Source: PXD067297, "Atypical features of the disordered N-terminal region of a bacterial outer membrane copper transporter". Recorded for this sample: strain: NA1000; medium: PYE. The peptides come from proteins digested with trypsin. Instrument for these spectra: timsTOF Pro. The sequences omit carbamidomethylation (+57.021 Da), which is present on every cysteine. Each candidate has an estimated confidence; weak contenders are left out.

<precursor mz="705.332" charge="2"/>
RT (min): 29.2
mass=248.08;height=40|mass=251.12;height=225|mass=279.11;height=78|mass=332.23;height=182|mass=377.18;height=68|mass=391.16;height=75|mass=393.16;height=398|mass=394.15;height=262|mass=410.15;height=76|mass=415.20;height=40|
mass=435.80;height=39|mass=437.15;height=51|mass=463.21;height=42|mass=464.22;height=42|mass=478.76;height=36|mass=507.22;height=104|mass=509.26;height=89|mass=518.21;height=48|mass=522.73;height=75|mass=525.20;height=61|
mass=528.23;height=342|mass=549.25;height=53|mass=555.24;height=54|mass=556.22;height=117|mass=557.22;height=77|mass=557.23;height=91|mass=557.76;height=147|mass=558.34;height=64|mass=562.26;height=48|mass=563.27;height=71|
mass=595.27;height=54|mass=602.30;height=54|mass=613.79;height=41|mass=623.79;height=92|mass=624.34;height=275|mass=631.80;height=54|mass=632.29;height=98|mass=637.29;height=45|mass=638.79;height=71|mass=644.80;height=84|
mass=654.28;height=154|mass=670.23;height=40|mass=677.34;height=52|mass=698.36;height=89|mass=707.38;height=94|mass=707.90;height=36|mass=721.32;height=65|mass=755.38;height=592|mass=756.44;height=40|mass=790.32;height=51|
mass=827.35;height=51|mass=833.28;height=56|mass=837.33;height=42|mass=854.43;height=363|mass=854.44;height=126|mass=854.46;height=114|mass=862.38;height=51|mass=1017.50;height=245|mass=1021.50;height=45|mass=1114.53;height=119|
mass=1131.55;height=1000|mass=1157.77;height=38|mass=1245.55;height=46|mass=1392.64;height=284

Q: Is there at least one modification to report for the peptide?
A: No, none.

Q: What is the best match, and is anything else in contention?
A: FMNYVMYEGKK
Estimated probability: 0.99

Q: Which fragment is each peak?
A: 332.23 = y3, 624.34 = y5, 755.38 = y6, 854.44 = y7, 1017.50 = y8, 509.26 = y8++, 1131.55 = y9, 631.80 = y10++, 279.11 = b2, 393.16 = b3, 556.22 = b4, 1114.53 = y9-NH3, 557.76 = y9-NH3++, 1245.55 = b10-H2O, 251.12 = a2, 528.23 = a4

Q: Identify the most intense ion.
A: m/z 1131.55 represents y9, namely the last 9 residues (NYVMYEGKK), charge 1+.

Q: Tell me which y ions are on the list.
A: y3, y5, y6, y7, y8, y9 and y10.